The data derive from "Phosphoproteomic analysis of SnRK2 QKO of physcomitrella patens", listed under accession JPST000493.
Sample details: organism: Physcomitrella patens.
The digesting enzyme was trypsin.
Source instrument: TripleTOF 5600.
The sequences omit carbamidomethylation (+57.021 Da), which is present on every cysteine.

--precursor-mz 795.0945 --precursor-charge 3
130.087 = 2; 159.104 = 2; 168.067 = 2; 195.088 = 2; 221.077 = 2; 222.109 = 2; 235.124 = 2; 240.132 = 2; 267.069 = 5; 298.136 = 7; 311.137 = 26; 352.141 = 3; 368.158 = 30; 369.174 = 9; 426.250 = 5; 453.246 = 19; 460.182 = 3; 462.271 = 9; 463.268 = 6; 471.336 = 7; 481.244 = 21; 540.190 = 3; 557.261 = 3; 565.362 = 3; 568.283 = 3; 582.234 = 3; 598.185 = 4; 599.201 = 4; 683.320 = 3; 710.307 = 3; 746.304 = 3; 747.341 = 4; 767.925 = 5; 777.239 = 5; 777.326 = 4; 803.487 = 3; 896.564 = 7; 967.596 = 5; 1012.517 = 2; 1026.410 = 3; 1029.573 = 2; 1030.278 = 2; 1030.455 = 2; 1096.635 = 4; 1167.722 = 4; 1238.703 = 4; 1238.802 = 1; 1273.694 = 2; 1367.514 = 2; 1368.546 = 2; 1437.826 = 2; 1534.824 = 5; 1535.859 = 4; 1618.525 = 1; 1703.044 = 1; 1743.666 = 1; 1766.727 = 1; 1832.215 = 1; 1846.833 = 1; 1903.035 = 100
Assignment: [-17.0265]-QAQGIPEAAPAQAAEAPVSAAPVKK
Estimated confidence: 90%
Modifications: cyclisation to pyroglutamate on the N-terminus
Elemental formula: C105H171N29O34
Calculated monoisotopic mass: 2382.2543 Da
Precursor error: +3.1 ppm
Backbone bonds with an ion: 10 of 24
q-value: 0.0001
Measured neutral mass: 2382.262 Da
Order not fixed by the main ion series: Q1-Q3, P6-A9, A11-Q12, P17-A21, P22-K25
Peak annotations: {"130.087": "y1-NH3", "311.137": "b3", "368.158": "b4", "453.246": "a5", "471.336": "y4", "481.244": "b5", "767.925": "y16++", "896.564": "y9", "967.596": "y10", "1096.635": "y11", "1238.703": "y13", "1437.826": "y15", "1903.035": "y20"}